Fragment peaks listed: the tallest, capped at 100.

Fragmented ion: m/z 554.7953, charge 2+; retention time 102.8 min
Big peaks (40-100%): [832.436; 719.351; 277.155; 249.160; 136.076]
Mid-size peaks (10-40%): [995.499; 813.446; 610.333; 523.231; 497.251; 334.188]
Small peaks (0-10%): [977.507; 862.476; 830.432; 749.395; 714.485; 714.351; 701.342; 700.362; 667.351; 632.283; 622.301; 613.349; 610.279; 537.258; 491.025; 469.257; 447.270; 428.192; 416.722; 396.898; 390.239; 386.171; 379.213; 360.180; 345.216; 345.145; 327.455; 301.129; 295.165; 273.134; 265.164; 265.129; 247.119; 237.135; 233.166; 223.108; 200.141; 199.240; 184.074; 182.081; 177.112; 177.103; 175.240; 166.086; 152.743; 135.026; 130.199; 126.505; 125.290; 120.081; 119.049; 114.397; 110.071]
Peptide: LYLPVHYGF
Est. probability: 99%
Mods: none
Monoisotopic mass: 1107.5753 Da
Precursor mass error: +0.7 ppm
Bonds covered: 8 of 8
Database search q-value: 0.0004
From protein: HEPACAM family member 2 (HEPACAM2, A8MVW5)
Protein positions: 49-57
Neutral mass: 1107.576 Da
Residues the ladder does not order: none
Identified fragments:
110.071,H immonium
120.081,F immonium
136.076,Y immonium
166.086,y1
223.108,y2
237.135,internal VH
249.160,a2
273.134,internal HY-CO
277.155,b2
301.129,internal HY
334.188,internal PVH
360.180,y6 2+
386.171,y3
390.239,b3
416.722,y7 2+
447.270,internal LPVH
497.251,internal PVHY
523.231,y4
622.301,y5
719.351,y6
832.436,y7
995.499,y8

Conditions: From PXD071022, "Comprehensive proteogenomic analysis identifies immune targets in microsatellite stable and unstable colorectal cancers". The sample was taken from Homo sapiens. Enzyme field: none; sample not digested. Run on Orbitrap Ascend.